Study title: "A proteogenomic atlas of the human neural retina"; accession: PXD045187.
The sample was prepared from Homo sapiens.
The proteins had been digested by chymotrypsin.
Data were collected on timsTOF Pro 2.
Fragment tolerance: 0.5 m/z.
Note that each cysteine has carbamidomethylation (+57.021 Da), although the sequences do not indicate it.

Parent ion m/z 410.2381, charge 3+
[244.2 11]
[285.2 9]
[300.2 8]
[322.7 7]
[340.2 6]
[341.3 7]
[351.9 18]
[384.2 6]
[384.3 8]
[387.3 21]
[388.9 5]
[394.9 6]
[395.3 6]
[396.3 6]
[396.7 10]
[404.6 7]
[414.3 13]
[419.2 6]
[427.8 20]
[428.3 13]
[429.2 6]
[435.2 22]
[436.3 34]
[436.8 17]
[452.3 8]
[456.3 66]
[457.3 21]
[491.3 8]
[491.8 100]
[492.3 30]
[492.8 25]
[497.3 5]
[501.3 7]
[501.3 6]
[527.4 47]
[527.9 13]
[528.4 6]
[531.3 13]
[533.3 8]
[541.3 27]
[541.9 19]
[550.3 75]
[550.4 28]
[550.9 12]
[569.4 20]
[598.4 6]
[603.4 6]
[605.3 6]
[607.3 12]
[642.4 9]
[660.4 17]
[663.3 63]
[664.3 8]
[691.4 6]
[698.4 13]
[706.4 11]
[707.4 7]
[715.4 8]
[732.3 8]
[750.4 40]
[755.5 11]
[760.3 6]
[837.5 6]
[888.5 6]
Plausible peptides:
1. ARLDLERKVE | 99%
Calculated monoisotopic mass: 1227.6935 Da
Share of listed intensity explained: 35%
Bond coverage: 8 of 9
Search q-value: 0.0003
Protein's organism: Homo sapiens
Cleavage: one end was not made by the enzyme
Order taken from the database: A1-R2
Assignments: 285.2 b5²⁺, 341.3 b3, 387.3 y6²⁺, 427.8 b7²⁺, 456.3 b4, 457.3 b4 isotope, 491.8 b8²⁺, 501.3 y8²⁺, 531.3 y4, 541.3 b9²⁺, 569.4 b5, 642.4 y5-H2O, 660.4 y5, 698.4 b6, 755.5 y6-H2O, 837.5 b7-NH3, 888.5 y7